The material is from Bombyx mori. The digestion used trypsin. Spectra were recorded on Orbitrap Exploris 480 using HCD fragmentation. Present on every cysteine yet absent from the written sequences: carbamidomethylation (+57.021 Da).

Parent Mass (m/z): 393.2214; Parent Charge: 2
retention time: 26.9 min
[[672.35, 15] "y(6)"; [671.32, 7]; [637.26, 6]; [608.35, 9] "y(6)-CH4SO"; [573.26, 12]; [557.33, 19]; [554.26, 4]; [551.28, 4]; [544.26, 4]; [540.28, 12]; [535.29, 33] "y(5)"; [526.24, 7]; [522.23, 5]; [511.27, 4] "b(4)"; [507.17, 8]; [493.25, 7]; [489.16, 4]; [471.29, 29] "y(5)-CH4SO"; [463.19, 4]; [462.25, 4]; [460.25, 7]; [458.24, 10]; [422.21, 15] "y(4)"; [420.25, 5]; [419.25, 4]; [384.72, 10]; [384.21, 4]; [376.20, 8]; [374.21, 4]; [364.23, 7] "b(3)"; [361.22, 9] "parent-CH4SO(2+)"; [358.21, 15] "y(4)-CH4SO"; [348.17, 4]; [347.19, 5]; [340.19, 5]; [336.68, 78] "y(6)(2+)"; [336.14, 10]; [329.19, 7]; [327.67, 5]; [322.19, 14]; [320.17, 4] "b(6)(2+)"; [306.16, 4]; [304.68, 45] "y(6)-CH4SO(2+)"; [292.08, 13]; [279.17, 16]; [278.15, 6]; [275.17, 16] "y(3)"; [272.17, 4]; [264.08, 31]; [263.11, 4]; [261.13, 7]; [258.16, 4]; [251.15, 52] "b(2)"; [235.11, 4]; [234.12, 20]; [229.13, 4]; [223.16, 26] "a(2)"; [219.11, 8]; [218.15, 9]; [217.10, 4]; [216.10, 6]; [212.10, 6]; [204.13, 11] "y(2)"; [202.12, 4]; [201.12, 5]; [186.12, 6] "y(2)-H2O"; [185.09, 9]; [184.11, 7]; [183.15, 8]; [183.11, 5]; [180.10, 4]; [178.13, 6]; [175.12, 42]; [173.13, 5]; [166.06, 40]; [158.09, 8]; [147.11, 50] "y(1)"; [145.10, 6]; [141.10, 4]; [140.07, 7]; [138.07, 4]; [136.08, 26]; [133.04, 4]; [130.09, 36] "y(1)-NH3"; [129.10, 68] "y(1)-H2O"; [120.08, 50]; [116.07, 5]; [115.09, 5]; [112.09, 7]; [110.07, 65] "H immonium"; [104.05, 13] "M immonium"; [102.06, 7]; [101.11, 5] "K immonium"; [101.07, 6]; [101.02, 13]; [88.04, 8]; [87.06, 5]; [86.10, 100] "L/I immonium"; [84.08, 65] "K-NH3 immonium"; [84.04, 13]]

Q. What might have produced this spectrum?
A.
* IHIM(+15.99)AGK	very strong

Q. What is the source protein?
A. Putative hydroxypyruvate isomerase (733011, Q1HPN3), residues 102 to 108 (not unique: other genes encoding it, 1).

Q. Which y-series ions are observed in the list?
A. y1, y2, y3, y4, y5 and y6.

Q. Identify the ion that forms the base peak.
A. m/z 86.10 is identified as L/I immonium, representing the immonium ion of leucine or isoleucine.

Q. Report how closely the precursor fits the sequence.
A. The mass error is +2.2 ppm, as the calculated m/z is 393.2205.